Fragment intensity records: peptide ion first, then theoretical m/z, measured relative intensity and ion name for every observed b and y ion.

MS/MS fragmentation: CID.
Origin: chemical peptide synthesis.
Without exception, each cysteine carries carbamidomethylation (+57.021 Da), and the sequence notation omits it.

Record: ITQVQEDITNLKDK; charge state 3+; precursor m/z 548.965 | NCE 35
215.139	15	b2
343.198	4	b3
359.708	2	y6^2
390.235	1	y3
416.250	9	y7^2
442.266	5	b4
473.764	2	y8^2
503.319	1	y4
538.285	8	y9^2
602.314	13	y10^2
617.362	2	y5
651.849	31	y11^2
699.367	1	b6
715.878	100	y12^2
718.409	6	y6
749.891	5	b13^2
766.402	99	y13^2
814.394	4	b7
831.493	2	y7

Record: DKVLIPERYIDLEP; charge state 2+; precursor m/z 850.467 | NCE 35
343.198	2	b3
358.197	2	y3
456.282	7	b4
569.366	31	b5
614.358	5	b10^2
671.872	10	b11^2
679.372	7	y11^2
728.414	29	b12^2
792.935	100	b13^2
795.461	5	b7
905.473	2	y7
1114.625	2	b9
1131.568	62	y9
1227.710	7	b10
1244.652	10	y10
1342.737	7	b11
1357.736	5	y11
1455.821	7	b12
1456.805	10	y12
1584.900	2	y13

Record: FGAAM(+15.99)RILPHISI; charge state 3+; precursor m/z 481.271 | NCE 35
205.097	20	b2
219.134	16	y2
235.142	5	y4^2
276.134	6	b3
325.658	2	b6^2
332.218	6	y3
347.171	2	b4
382.200	8	b7^2
438.742	23	b8^2
469.277	7	y4
474.803	2	y8^2
487.268	1	b9^2
548.321	14	y9^2
555.797	53	b10^2
566.330	37	y5
583.839	28	y10^2
612.340	34	b11^2
619.358	71	y11^2
647.869	100	y12^2
650.308	3	b6
655.856	22	b12^2
679.414	4	y6
763.392	2	b7
876.476	6	b8

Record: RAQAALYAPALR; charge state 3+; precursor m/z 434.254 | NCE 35
228.650	19	y4^2
249.643	7	b5^2
264.169	11	y5^2
306.185	14	b6^2
345.700	25	y6^2
359.240	4	y3
387.716	55	b7^2
402.242	10	y7^2
423.235	100	b8^2
427.241	5	b4
456.293	99	y4
498.278	20	b5
507.280	2	b10^2
527.330	28	y5
611.362	29	b6
690.393	21	y6
774.426	13	b7
803.477	3	y7
845.463	5	b8

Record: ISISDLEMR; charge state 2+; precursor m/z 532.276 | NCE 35
175.119	3	y1
201.123	25	b2
306.159	14	y2
314.207	3	b3
401.239	9	b4
432.218	44	y7^2
435.202	20	y3
475.734	6	y8^2
516.266	11	b5
548.286	18	y4
629.350	4	b6
663.313	33	y5
750.345	100	y6
758.393	4	b7
863.429	83	y7
889.434	1	b8
950.461	29	y8

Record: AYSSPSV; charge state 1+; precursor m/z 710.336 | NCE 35
205.118	2	y2
235.108	2	b2
302.171	100	y3
389.203	14	y4
409.172	4	b4
476.235	13	y5
506.225	4	b5
593.257	10	b6
639.298	2	y6

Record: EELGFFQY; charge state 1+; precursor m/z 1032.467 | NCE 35
310.140	14	y2
372.177	5	b3
429.198	32	b4
457.208	70	y3
576.266	89	b5
604.277	20	y4
661.298	30	y5
723.335	82	b6
774.382	59	y6
851.393	100	b7
903.425	7	y7

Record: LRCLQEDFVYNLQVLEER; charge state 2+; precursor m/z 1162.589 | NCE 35
433.204	1	y3
546.288	3	y4
645.357	3	y5
671.366	3	b5
773.415	5	y6
776.385	2	b12^2
800.408	12	b6
886.499	6	y7
915.435	98	b7
1000.542	9	y8
1062.504	6	b8
1106.047	1	y17^2
1262.674	8	y10
1324.635	6	b10
1409.742	100	y11
1438.678	5	b11
1524.769	20	y12
1551.762	4	b12
1653.812	6	y13
1679.821	5	b13
1778.889	4	b14
1781.870	3	y14
1891.974	3	b15
1894.954	3	y15

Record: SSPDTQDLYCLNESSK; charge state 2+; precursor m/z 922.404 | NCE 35
321.177	1	y3
450.219	1	y4
557.266	3	y9^2
564.262	5	y5
677.346	4	y6
731.284	2	b7
835.372	100	y14^2
837.377	21	y7
844.368	4	b8
878.888	1	y15^2
1000.440	17	y8
1007.432	5	b9
1113.525	7	y9
1167.462	1	b10
1228.551	10	y10
1280.546	2	b11
1356.610	4	y11
1394.589	1	b12
1457.658	4	y12
1523.632	2	b13

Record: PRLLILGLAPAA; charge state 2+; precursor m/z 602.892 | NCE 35
258.145	39	y3
329.182	10	y4
438.805	3	b8^2
474.324	6	b9^2
480.329	2	b4
499.287	2	y6
522.850	11	b10^2
558.369	13	b11^2
593.413	10	b5
612.372	2	y7
706.497	9	b6
725.456	2	y8
763.519	3	b7
876.603	26	b8
947.640	100	b9

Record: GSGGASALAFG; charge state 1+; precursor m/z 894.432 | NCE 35
407.229	1	y4
417.173	1	b6
478.266	2	y5
488.210	4	b7
565.298	12	y6
601.294	13	b8
636.335	15	y7
672.331	34	b9
693.357	2	y8
750.378	4	y9
819.400	100	b10
837.410	4	y10

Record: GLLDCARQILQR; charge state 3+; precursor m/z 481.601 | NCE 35
171.113	4	b2
284.197	3	b3
303.178	1	y2
393.700	4	b7^2
407.256	2	y6^2
416.262	6	y3
442.775	2	y7^2
457.729	2	b8^2
514.271	4	b9^2
522.790	4	y8^2
529.346	2	y4
570.813	2	b10^2
580.304	39	y9^2
636.846	100	y10^2
657.404	2	y5